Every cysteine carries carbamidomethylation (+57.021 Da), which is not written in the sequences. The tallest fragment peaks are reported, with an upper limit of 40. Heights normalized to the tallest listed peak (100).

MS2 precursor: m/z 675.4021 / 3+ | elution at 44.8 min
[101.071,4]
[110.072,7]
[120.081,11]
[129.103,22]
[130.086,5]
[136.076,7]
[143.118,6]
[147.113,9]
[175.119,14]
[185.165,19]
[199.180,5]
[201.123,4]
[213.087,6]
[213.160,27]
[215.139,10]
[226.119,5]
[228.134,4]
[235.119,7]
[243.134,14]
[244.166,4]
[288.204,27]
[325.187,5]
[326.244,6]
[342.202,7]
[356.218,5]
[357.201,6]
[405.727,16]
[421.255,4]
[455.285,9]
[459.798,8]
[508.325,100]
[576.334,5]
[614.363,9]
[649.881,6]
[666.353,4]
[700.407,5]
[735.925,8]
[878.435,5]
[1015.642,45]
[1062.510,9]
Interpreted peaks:
129.103	y1-18
130.086	y1-17
147.113	y1
185.165	a2
213.087	PD internal
213.160	b2
215.139	LE-28 internal
243.134	LE internal
326.244	b3
342.202	LEV internal
356.218	LLE internal
455.285	b4
459.798	y8^2+
508.325	y9^2+
614.363	y11^2+
649.881	y12^2+
700.407	y13^2+
735.925	y14^2+
1015.642	y9
Sequence: VLLEVATAPDPPPRPKPVK - 99%
Molecular formula: C94H158N24O25 | Calculated monoisotopic mass: 2023.1830 Da | Precursor error: +0.7 ppm | Bonds covered: 10 of 18 | Protein: Helicase SRCAP (SRCAP, Q6ZRS2) | Taxon: Homo sapiens | Neutral mass: 2023.184 Da | Residues whose order the peaks leave open: V1-L2, P9-D10, P12-V18

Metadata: Species sampled: Homo sapiens. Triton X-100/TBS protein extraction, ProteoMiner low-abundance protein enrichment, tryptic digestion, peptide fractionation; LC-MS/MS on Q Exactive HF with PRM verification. The peptides result from digestion with trypsin. Spectra were acquired by HCD fragmentation.